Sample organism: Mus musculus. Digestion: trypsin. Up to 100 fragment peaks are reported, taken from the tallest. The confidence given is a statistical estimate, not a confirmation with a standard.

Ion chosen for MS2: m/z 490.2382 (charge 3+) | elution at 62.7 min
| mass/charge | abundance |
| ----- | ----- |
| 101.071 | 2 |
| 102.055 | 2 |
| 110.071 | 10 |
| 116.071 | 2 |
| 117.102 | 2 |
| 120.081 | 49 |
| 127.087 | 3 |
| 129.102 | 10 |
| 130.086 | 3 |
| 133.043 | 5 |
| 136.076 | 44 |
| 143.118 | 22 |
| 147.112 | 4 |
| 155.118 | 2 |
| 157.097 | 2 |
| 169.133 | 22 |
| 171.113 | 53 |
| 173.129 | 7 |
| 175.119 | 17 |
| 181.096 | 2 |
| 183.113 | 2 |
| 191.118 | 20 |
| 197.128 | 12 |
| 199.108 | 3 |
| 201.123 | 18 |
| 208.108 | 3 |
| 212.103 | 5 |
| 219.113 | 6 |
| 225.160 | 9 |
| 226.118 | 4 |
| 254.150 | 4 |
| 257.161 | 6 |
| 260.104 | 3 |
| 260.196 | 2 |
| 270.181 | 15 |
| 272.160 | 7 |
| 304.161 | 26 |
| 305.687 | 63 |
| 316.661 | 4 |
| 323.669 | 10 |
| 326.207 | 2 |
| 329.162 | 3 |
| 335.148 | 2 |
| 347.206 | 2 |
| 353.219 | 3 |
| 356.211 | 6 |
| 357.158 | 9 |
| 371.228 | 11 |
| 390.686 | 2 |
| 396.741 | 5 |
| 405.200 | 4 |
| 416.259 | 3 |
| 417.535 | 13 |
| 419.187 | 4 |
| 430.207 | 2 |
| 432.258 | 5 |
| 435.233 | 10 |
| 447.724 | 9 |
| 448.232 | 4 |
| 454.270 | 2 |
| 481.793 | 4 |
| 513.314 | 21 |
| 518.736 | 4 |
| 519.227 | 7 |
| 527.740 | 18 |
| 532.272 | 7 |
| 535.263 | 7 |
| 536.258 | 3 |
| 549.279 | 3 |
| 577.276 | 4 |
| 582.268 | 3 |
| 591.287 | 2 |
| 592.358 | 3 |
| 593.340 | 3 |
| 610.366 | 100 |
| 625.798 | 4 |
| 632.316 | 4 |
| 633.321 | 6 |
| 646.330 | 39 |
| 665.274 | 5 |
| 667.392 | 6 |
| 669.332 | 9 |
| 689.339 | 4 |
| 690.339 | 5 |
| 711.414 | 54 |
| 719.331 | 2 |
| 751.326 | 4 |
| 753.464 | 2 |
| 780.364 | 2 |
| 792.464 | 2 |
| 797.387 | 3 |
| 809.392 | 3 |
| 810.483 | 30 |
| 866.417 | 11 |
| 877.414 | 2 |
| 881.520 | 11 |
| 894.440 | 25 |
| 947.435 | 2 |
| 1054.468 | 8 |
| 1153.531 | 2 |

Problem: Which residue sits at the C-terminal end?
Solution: Arginine (R)

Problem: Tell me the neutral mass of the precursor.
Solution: Using (m/z − 1.00728) × 3, the mass is 1467.693 Da.

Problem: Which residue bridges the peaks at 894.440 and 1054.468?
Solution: The spacing of 160.028 matches cysteine (C) with carbamidomethylation, whose residue mass is 160.031.

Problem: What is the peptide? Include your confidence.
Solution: FAPVC[Carbamidomethyl]PQHLDER (prob. 99%)

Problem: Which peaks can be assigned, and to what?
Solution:
| m/z | ion |
|---|---|
| 101.071 | Q immonium |
| 102.055 | E immonium |
| 110.071 | H immonium |
| 120.081 | F immonium |
| 133.043 | C(cam) immonium |
| 175.119 | y1 |
| 191.118 | a2 |
| 219.113 | b2 |
| 304.161 | y2 |
| 357.158 | int PVC[Carbamidomethyl] |
| 390.686 | y6-NH3++ |
| 417.535 | y10+++ |
| 419.187 | y3 |
| 447.724 | y7++ |
| 518.736 | y8-H2O++ |
| 519.227 | y8-NH3++ |
| 527.740 | y8++ |
| 532.272 | y4 |
| 577.276 | y9++ |
| 582.268 | int PVC[Carbamidomethyl]PQ |
| 591.287 | int PQHLD |
| 625.798 | y10++ |
| 669.332 | y5 |
| 719.331 | int PVC[Carbamidomethyl]PQH |
| 780.364 | y6-NH3 |
| 797.387 | y6 |
| 877.414 | y7-NH3 |
| 894.440 | y7 |
| 1054.468 | y8 |
| 1153.531 | y9 |
Apparently also in the isolation window: LGYPNPYR (2+), giving b2 171.113, y3 435.233, y4 549.279, y5 646.330, y6 809.392, y7 866.417